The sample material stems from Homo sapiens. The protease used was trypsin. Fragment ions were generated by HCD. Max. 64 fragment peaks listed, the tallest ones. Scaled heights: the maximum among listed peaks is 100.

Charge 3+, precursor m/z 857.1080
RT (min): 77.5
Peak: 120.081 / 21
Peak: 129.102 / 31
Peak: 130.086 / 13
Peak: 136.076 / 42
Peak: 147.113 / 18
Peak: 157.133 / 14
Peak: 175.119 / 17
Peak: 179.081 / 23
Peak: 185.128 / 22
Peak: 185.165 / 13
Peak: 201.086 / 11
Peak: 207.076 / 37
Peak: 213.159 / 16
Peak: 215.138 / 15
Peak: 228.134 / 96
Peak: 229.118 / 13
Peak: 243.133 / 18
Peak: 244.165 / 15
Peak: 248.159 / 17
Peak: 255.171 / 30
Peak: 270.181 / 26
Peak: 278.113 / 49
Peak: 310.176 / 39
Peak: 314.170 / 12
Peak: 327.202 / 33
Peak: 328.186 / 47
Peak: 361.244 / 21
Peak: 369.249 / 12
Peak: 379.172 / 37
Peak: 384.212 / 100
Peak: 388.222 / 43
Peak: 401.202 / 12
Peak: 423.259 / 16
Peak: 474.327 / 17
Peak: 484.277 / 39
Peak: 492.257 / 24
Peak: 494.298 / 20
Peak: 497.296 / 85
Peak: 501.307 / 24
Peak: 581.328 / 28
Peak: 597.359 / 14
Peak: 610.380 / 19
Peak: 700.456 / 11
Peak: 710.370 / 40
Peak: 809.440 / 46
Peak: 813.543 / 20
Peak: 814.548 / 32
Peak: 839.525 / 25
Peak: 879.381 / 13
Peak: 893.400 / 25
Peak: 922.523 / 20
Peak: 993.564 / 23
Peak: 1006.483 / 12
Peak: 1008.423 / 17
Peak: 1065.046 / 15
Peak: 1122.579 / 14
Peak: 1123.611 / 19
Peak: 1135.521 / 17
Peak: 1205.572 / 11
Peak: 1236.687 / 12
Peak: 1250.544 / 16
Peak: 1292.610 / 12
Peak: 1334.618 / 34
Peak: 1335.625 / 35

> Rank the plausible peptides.
(+43.01)-ALVDPALHSEEELEAIVESALYK [high]

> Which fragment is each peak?
147.113 = y1 +K; 310.176 = y2 +Y; 423.259 = y3 +L; 494.298 = y4 +A; 581.328 = y5 +S; 710.370 = y6 +E; 809.440 = y7 +V; 922.523 = y8 +I; 993.564 = y9 +A; 228.134 = b2 +(+43.01)-AL; 327.202 = b3 +V; 1205.572 = b11; 1334.618 = b12 +E; 129.102 = y1-H2O; 130.086 = y1-NH3; 314.170 = LEA internal; 328.186 = LVD internal; 401.202 = ESAL internal; 136.076 = imm. Y; 1335.625 = b12 iso1

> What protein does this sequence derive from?
Ras and Rab interactor 3 (RIN3, Q8TB24), residues 663 to 685.

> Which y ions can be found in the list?
y1, y2, y3, y4, y5, y6, y7, y8 and y9.